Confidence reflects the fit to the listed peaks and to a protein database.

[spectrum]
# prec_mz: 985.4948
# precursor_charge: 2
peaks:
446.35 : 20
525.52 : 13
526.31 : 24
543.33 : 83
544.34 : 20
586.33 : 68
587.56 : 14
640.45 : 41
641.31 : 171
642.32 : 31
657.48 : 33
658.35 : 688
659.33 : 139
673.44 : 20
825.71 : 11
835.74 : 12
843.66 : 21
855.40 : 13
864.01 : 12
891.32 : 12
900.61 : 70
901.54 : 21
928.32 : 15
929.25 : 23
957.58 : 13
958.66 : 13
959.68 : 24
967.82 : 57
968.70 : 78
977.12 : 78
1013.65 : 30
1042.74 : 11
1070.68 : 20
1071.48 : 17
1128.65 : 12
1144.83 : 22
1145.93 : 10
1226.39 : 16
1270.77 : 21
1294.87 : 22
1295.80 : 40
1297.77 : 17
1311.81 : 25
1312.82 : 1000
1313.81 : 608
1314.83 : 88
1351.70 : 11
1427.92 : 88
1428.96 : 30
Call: NFR(+10)DDPAMIGGIGFLNGR(+10) 99%
Elemental formula: C73[13C]12H132N18[15N]8O25S
Theoretical neutral mass: 1968.9743 Da
Bond coverage: 7 of 17
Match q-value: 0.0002
Source protein: Acetyl-coenzyme A carboxylase carboxyl transferase subunit alpha (accA, A6QHN4)
Protein positions: 87-104
Taxon: Staphylococcus aureus
Order taken from the database: N1-D4, P6-A7, G11-I12, G13-R18
Explained peaks: y13 = 1312.82 | b5 = 658.35 | y13 isotope = 1313.81 | b5-NH3 = 641.31 | b5 isotope = 659.33 | y14 = 1427.92 | b4 = 543.33 | y9 = 900.61 | b5-H2O = 640.45 | y13-NH3 = 1295.80 | b5-NH3 isotope = 642.32 | y14 isotope = 1428.96 | y10 = 1013.65 | b4-NH3 = 526.31 | y11 = 1144.83 | y13-H2O = 1294.87 | y8 = 843.66 | y9 isotope = 901.54 | y6 = 673.44 | b4 isotope = 544.34 | b12 = 1297.77 | y11 isotope = 1145.93

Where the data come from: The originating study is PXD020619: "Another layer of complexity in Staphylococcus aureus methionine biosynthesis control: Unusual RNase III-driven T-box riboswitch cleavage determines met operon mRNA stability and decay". Sample organism: Staphylococcus aureus subsp. aureus str. Newman. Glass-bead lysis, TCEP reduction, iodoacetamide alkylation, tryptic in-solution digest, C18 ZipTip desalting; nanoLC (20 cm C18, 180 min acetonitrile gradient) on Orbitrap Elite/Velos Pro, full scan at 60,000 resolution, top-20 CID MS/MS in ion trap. The sample: strain: Newman; material: cells; medium: chemically defined medium without methionine; treatment: methionine addition after methionine deprivation; dose: 10 mM methionine. Proteolysis was carried out with trypsin. Fragments were measured at unit resolution, so match them within 0.5 m/z.